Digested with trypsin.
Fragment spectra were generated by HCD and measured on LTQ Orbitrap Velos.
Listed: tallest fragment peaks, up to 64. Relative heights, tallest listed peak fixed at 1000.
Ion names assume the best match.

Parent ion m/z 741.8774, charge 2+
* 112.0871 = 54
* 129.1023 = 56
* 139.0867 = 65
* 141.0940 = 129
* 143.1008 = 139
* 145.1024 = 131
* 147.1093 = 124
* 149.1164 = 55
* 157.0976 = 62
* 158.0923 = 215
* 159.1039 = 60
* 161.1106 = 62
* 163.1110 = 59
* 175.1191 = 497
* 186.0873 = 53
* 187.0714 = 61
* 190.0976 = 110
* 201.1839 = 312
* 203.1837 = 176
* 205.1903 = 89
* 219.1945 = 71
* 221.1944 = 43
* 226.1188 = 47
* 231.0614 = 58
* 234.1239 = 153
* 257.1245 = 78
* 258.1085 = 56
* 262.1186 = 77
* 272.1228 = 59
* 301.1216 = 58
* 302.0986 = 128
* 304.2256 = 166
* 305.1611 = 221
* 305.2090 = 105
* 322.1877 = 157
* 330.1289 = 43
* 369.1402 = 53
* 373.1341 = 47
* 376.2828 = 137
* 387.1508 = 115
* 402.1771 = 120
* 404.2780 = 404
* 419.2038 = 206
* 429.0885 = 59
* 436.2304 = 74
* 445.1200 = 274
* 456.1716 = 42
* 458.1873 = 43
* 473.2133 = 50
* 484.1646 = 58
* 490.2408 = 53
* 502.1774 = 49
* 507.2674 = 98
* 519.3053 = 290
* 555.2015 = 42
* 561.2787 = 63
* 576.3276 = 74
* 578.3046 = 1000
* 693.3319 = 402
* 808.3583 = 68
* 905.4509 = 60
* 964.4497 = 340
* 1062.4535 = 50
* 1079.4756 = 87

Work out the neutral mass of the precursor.
1481.740 Da, which is the difference m/z − 1.00728 multiplied by 2.

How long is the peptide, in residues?
Residues: 11.

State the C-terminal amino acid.
Arginine, written R.

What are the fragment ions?
112.0871 Imm-R-NH3
129.1023 int(GV-CO)
157.0976 int(GV)
158.0923 y1-NH3
175.1191 y1
186.0873 int(AN)
187.0714 int(DA)
231.0614 int(DD)
234.1239 int(NF-CO)
257.1245 int(AAN)
258.1085 int(DAA)
262.1186 int(NF)
272.1228 int(N(+0.98)GV)
302.0986 int(DDA)
305.1611 y2-NH3
305.2090 tag ion
322.1877 y2
330.1289 int(VDD)
373.1341 int(DDAA)
376.2828 a1
387.1508 int(N(+0.98)GVD)
404.2780 b1
419.2038 y3-NH3
436.2304 y3
490.2408 y4-NH3
507.2674 y4
519.3053 b2
561.2787 y5-NH3
576.3276 b3
578.3046 y5
693.3319 y6
808.3583 y7
905.4509 b6
964.4497 y9
1062.4535 y10-NH3
1079.4756 y10

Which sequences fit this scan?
{"(+304.21)-VN(+0.98)GVDDAANFR": "almost certain"}

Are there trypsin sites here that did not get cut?
No missed cleavages.

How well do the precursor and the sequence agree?
Theory gives m/z 741.8781; the error is then -1.0 ppm.